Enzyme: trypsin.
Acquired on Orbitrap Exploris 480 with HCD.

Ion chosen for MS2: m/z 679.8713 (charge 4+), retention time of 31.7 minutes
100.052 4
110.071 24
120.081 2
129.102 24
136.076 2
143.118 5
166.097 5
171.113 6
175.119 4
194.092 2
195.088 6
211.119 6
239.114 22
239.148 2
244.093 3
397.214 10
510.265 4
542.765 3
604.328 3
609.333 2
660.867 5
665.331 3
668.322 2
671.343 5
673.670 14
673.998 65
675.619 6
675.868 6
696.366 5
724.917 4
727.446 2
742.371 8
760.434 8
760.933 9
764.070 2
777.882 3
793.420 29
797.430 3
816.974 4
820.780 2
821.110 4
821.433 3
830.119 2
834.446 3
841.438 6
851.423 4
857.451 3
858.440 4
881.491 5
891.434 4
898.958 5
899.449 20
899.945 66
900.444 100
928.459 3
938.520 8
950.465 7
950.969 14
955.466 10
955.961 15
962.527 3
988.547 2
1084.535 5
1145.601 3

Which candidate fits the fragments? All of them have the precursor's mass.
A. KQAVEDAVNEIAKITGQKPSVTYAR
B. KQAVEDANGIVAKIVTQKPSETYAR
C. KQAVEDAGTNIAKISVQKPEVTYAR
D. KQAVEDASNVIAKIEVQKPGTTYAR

Best fit: A

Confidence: 99%
Assignments: 120.081 b2-H2O++; 136.076 immonium Y; 175.119 y1; 239.148 b2-H2O; 397.214 y7++; 510.265 y4; 542.765 b10++; 604.328 y11++; 609.333 y5; 660.867 y12++; 671.343 b6; 675.619 precursor-NH3++++; 675.868 precursor-NH3++++ isotope; 696.366 y6; 724.917 y13++; 742.371 b7; 760.434 y14++; 760.933 y14++ isotope; 764.070 y21+++; 793.420 y7; 797.430 b15-NH3++; 816.974 y15++; 820.780 y23+++; 821.110 y23+++ isotope; 834.446 b16++; 841.438 b8; 881.491 y16++; 938.520 y17++; 962.527 b18++; 1084.535 b10; 1145.601 y21++